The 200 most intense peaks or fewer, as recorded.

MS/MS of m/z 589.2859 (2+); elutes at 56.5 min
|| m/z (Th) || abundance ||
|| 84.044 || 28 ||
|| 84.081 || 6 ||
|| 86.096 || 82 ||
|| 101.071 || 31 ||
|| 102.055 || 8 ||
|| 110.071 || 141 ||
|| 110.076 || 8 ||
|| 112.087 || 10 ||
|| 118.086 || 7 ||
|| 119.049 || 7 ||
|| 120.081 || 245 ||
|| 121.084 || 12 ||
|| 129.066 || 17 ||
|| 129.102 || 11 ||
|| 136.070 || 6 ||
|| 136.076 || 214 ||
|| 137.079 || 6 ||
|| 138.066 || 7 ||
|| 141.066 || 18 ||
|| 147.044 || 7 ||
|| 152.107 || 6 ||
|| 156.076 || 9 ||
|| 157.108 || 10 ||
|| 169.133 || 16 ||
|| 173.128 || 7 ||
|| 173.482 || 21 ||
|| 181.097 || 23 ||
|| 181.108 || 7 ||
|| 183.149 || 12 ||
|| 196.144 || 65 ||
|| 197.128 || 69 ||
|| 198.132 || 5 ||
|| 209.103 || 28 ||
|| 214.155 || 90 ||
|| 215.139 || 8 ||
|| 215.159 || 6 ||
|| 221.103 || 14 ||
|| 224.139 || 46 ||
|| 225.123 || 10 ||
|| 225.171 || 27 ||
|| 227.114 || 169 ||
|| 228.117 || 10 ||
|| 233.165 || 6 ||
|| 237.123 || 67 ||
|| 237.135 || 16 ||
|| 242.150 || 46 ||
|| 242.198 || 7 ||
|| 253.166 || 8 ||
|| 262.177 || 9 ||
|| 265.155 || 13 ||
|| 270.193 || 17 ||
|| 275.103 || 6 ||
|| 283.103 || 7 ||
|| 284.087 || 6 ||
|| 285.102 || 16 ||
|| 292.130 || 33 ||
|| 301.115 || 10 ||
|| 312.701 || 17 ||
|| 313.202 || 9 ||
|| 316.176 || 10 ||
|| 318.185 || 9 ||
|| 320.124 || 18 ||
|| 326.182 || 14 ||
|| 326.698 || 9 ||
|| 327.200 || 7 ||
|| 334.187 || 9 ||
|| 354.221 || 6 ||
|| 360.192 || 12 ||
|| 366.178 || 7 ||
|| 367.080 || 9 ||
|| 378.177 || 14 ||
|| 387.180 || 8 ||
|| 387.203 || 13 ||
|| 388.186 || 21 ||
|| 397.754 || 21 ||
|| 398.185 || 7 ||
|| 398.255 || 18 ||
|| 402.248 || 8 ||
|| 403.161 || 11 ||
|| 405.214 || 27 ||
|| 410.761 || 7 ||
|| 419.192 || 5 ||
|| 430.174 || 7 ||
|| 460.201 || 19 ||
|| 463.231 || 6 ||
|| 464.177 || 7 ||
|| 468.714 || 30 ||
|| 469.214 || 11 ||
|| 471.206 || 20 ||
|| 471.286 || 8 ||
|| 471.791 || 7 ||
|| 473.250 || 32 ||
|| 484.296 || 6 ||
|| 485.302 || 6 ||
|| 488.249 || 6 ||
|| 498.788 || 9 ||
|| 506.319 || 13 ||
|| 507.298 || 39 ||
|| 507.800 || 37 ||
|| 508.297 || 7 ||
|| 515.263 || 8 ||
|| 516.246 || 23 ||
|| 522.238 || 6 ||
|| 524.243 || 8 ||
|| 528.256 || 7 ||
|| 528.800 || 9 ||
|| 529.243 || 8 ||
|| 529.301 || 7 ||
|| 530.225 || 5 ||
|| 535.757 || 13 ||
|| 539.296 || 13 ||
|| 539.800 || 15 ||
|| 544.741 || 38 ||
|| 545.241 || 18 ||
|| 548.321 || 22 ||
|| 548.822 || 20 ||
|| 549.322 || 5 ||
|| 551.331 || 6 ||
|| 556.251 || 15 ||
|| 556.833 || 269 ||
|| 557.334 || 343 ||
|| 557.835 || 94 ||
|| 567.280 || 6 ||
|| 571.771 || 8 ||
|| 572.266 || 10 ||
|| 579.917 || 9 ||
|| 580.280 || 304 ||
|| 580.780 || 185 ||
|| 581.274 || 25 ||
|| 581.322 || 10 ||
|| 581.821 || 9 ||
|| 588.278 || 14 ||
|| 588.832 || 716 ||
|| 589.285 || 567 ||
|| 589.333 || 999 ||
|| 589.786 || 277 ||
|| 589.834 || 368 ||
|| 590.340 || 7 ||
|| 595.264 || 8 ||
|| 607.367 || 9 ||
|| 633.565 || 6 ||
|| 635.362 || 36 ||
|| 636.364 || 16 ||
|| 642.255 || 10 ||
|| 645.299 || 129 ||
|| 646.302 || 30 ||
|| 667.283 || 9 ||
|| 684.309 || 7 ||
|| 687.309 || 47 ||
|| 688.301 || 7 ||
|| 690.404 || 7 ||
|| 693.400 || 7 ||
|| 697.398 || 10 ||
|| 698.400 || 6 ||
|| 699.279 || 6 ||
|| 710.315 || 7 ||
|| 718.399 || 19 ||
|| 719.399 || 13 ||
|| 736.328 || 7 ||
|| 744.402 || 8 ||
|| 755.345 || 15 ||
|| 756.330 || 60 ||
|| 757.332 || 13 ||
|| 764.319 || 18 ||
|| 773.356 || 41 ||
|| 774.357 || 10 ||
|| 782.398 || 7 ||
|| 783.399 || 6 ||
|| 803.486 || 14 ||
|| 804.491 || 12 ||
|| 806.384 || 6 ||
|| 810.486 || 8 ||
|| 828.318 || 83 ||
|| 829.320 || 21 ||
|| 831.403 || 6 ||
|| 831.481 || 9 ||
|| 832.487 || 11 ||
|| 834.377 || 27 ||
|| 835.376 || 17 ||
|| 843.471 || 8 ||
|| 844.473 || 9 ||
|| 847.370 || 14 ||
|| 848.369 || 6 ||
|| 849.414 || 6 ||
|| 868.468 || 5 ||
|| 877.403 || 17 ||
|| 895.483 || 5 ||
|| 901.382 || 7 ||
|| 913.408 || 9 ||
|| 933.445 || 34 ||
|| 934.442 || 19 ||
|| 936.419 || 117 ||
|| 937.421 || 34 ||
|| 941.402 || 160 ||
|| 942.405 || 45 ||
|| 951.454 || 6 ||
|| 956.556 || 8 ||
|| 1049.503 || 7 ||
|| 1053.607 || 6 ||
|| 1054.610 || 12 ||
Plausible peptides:
#1 QLYQGDFVHA | 0.99
Mods: none; Chemical formula: C54H76N14O16; Calculated monoisotopic mass: 1176.5564 Da; Cleavages seen: 7 of 9; Source protein: Lysine-specific demethylase 2B (KDM2B, Q8NHM5); Residues: 77-86; Species: Homo sapiens; Observed mass: 1176.557 Da
Ions assigned: 227.114 -> y2; 326.182 -> y3; 473.250 -> y4; 645.299 -> y6; 773.356 -> y7; 387.180 -> y7(2+); 936.419 -> y8; 468.714 -> y8(2+); 1049.503 -> y9; 242.150 -> b2; 405.214 -> b3; 951.454 -> b8; 209.103 -> y2-H2O; 755.345 -> y7-H2O; 756.330 -> y7-NH3; 378.177 -> y7-H2O(2+); 460.201 -> y8-NH3(2+); 224.139 -> b2-H2O; 225.123 -> b2-NH3; 387.203 -> b3-H2O; 388.186 -> b3-NH3; 515.263 -> b4-H2O; 516.246 -> b4-NH3; 687.309 -> b6-H2O; 834.377 -> b7-H2O; 933.445 -> b8-H2O; 535.757 -> b9-H2O(2+); 101.071 -> a1; 214.155 -> a2; 580.280 -> parent-H2O(2+); 589.285 -> parent(2+); 237.135 -> VH internal; 292.130 -> YQ internal; 301.115 -> QGD internal; 320.124 -> GDF internal; 419.192 -> GDFV internal; 464.177 -> YQGD internal; 84.044 -> imm. Q-NH3; 86.096 -> imm. L/I; 110.071 -> imm. H; 120.081 -> imm. F; 136.076 -> imm. Y; 121.084 -> imm. F isotope; 137.079 -> imm. Y isotope; 215.159 -> a2 isotope; 228.117 -> y2 isotope; 469.214 -> y8(2+) isotope; 580.780 -> parent-H2O(2+) isotope; 589.786 -> parent(2+) isotope; 646.302 -> y6 isotope; 757.332 -> y7-NH3 isotope; 774.357 -> y7 isotope; 835.376 -> b7-H2O isotope; 934.442 -> b8-H2O isotope; 937.421 -> y8 isotope

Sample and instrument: The material is from Homo sapiens. Recorded for this sample: run type: fraction series; strain: SK-N-MC expressing HLA-A*02:01; material: cells; health: Ewing sarcoma; treatment: interferon gamma; dose: 100 IU/mL; time: 24 h; extract: HLA class I peptides (bb7.2 immunoprecipitation); fraction: 8. A protease was not used on the sample before the peptides were measured. The peptide ions were fragmented by HCD; the mass spectrometer was Orbitrap Fusion.